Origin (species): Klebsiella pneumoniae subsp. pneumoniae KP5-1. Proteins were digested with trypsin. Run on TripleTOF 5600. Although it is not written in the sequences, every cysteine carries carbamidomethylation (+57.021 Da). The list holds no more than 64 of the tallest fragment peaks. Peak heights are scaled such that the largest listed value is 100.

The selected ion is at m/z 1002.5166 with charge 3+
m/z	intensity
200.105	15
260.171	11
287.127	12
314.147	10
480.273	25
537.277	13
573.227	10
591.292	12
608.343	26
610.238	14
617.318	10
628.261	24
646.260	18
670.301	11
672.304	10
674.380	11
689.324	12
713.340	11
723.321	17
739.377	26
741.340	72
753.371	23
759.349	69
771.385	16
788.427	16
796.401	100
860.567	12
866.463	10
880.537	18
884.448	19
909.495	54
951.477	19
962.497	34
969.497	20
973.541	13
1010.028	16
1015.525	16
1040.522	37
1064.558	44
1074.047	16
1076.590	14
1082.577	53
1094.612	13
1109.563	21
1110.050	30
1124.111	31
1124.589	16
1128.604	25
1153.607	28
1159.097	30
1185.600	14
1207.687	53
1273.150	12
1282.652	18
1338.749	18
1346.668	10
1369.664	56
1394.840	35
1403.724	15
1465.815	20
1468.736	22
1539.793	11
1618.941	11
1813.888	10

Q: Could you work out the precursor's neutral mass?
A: 3004.528 Da, i.e. (m/z − 1.00728) × 3.

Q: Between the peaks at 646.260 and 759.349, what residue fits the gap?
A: That is a gap of 113.089, so it matches leucine or isoleucine (L/I) (residue mass 113.084).

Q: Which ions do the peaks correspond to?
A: [(480.273, "y4+"), (608.343, "y5+ +Q"), (739.377, "y6+ +M"), (796.401, "y7+ +G"), (909.495, "y8+ +L"), (1040.522, "y9+ +M"), (1153.607, "y10+ +L"), (1282.652, "y11+ +E"), (1369.664, "y12+ +S"), (1468.736, "y13+ +V"), (962.497, "y18++"), (1124.111, "y21++ +PLI"), (646.260, "b7+"), (759.349, "b8+ +I"), (969.497, "b10+ +PL"), (1082.577, "b11+ +I"), (591.292, "y5-NH3+"), (1010.028, "y19-H2O++"), (628.261, "b7-H2O+"), (741.340, "b8-H2O+"), (951.477, "b10-H2O+"), (1064.558, "b11-H2O+")]

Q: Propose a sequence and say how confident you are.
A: AATEDGTIPLIPGISTVSELMLGMQYGLK, 0.99

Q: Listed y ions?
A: y4, y5, y6, y7, y8, y9, y10, y11, y12, y13, y18 and y21.

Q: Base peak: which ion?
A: At m/z 796.401: y7+, corresponding to the last 7 residues (GMQYGLK), charge 1+.

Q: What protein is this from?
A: 2-dehydro-3-deoxy-phosphogluconate aldolase (KPZU09_02630, A0A919HN07), residues 103 to 131; it is shared, with other genes numbering 7.